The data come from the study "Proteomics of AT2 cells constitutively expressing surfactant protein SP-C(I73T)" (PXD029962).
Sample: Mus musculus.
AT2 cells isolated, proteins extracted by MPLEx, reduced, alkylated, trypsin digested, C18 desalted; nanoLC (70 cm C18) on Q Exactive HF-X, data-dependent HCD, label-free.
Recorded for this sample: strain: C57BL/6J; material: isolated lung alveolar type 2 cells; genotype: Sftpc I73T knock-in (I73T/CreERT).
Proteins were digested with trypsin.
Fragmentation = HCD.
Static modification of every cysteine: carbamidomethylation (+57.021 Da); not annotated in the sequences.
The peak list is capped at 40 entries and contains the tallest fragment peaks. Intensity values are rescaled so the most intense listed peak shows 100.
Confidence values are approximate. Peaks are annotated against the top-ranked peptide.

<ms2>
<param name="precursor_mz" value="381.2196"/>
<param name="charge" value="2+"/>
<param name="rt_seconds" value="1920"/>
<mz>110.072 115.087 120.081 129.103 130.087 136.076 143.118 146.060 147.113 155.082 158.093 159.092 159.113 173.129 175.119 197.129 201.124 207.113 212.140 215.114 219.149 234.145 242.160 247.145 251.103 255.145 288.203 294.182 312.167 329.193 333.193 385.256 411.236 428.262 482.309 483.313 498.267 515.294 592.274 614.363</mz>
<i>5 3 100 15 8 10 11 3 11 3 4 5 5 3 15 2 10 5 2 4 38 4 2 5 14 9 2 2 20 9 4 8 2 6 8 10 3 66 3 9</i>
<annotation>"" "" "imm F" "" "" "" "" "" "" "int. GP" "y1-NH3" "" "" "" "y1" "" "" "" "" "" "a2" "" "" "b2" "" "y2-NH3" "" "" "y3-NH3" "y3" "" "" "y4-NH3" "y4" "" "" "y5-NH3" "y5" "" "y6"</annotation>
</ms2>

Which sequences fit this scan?
  FVSVGPR (confidence 0.99)

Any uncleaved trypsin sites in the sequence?
No.

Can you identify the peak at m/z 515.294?
The peak at m/z 515.294 comes from y5, that is, the last 5 residues (SVGPR), charge 1+.